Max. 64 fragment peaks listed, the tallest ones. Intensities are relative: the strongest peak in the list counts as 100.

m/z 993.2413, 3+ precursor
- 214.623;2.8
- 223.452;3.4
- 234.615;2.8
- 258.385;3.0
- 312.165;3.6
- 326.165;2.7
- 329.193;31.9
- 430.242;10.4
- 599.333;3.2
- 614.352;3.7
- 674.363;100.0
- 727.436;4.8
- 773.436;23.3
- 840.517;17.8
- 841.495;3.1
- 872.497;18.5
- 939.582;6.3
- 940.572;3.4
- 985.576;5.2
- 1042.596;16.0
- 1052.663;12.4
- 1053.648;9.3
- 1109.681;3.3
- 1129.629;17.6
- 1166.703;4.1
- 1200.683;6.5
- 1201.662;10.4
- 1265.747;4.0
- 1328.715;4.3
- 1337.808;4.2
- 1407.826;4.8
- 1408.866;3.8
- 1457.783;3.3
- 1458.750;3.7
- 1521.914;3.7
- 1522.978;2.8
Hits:
1. KVSLADLIVLGGVAALEQASGLVVPFTPGR [firm]
Elemental formula: C136H229N35O39; Calculated monoisotopic mass: 2976.7012 Da; Explained intensity: 82%; Cleavages seen: 18 of 29; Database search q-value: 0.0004; From protein: Catalase-peroxidase (katG, A0A8S8ZXI8); Position in protein: 506-535; Organism: Sordaria macrospora; Stretches of unproven order: K1-D6, V13-L16, P25-F26, P28-R30
Identified fragments: 674.363 -> y6+ | 329.193 -> y3+ | 773.436 -> y7+ | 872.497 -> y8+ | 840.517 -> b8+ | 1129.629 -> y11+ | 1042.596 -> y10+ | 1052.663 -> b10+ | 430.242 -> y4+ | 1200.683 -> y12+ | 939.582 -> b9+ | 985.576 -> y9+ | 727.436 -> b7+ | 1328.715 -> y13+ | 1166.703 -> b12+ | 1265.747 -> b26-H2O++ | 614.352 -> b6+ | 312.165 -> y3-NH3+ | 1457.783 -> y14+ | 1109.681 -> b11+

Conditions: The sample derives from Sordaria macrospora. The sample: genotype: wild type; medium: SWG medium. Enzyme used for proteolysis: trypsin. Which instrument and fragmentation? Q Exactive HF and HCD.